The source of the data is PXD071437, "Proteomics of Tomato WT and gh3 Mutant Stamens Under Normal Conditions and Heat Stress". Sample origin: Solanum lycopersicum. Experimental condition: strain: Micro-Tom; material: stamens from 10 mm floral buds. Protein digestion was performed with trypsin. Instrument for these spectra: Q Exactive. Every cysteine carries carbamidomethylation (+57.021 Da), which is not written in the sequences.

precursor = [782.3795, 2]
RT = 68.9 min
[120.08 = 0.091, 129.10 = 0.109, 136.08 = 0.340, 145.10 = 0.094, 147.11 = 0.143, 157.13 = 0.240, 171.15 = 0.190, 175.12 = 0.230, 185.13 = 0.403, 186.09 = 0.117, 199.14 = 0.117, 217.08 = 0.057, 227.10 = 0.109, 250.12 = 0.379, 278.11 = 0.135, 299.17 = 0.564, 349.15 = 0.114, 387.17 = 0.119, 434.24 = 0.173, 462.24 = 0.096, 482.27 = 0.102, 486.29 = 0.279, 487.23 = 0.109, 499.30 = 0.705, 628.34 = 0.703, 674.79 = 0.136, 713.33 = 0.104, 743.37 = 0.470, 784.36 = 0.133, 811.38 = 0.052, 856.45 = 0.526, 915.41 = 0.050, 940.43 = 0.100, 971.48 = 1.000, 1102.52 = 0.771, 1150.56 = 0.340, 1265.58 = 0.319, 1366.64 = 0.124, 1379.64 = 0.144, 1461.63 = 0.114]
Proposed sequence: LANYMDLDEPNLR
P(correct): 99%
Monoisotopic mass: 1562.7399 Da; Intensity explained: 76%; Cleavages seen: 9 of 12; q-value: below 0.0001; Precursor neutral mass: 1562.744 Da; Order not shown by the fragments: L1-A2, P10-L12
What each peak is: y1 (175.12), y4 (499.30), y5 (628.34), y6 (743.37), y7 (856.45), y8 (971.48), y9 (1102.52), y10 (1265.58), y11 (1379.64), b2 (185.13), b3 (299.17), b4 (462.24), y4-NH3 (482.27), a2 (157.13), a4 (434.24), int AN (186.09), int EP (227.10), int NY-CO (250.12), int NY (278.11), int ANY (349.15), immonium Y (136.08)